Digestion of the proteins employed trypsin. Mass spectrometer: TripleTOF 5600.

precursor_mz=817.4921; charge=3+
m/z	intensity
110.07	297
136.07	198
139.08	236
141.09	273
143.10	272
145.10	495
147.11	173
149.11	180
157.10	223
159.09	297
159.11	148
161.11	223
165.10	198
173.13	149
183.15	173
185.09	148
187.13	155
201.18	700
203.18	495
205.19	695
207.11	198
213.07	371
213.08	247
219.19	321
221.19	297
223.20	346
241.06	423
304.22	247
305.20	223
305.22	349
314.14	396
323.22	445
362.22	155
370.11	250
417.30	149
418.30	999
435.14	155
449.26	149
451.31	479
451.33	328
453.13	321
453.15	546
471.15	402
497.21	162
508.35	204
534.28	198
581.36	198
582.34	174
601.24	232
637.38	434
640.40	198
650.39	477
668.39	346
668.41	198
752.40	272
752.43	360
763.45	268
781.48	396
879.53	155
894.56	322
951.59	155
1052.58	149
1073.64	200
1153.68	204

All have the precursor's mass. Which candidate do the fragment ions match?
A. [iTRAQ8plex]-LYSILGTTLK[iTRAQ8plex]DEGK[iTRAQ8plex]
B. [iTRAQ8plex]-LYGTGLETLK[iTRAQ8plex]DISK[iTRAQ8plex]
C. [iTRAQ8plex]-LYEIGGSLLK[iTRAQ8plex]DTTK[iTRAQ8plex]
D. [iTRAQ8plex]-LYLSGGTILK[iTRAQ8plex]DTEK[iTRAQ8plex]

A fits best. Matched b and y ions per candidate: 11 for A, 3 for B, 3 for C and 4 for D.

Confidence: 99%
Assigned peaks: 418.30: b1, 451.31: y1, 650.39: b3-H2O, 637.38: y3, 781.48: b4, 668.39: b3, 894.56: b5, 752.40: y4, 763.45: b4-H2O, 508.35: y2, 1153.68: b8, 581.36: b2, 640.40: a3, 951.59: b6